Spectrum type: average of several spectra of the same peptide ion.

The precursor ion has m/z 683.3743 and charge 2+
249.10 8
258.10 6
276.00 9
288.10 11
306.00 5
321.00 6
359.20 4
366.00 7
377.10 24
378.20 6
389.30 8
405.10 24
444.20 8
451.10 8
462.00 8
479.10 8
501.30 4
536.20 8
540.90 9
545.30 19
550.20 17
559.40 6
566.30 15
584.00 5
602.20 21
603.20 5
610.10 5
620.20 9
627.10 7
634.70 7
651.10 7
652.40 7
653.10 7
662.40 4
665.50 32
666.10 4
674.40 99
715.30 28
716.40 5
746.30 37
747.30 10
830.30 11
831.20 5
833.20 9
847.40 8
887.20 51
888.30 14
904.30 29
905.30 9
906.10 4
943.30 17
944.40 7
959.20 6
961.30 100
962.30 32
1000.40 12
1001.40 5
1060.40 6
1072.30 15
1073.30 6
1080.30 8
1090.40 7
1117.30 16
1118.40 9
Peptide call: FTGVGGTPLFIEK
Reliability: firm
Mods: none
Chemical formula: C65H100N14O18
Share of listed intensity explained: 58%
Cleavages seen: 9 of 12
Protein's organism: Escherichia coli
Residues the ladder does not order: F1-T2, P8-L9, E12-K13
Peak labels: b2 = 249.10 | y2-18 = 258.10 | y2 = 276.00 | b3-18 = 288.10 | b3 = 306.00 | a4 = 377.10 | y3 = 389.30 | b4 = 405.10 | b5 = 462.00 | y4 = 536.20 | y11-18(2+) = 550.20 | b7-18 = 602.20 | b7-18 iso1 = 603.20 | b7 = 620.20 | parent-18(2+) = 674.40 | y6 = 746.30 | y6 iso1 = 747.30 | b9 = 830.30 | b9 iso1 = 831.20 | y7 = 847.40 | y8 = 904.30 | y8 iso1 = 905.30 | y9-18 = 943.30 | y9 = 961.30 | y9 iso1 = 962.30 | y10 = 1060.40 | b11 = 1090.40

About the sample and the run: The sample was taken from Escherichia coli. Peptides were fragmented with CID. Fragments were measured at unit resolution, so match them within 0.5 m/z.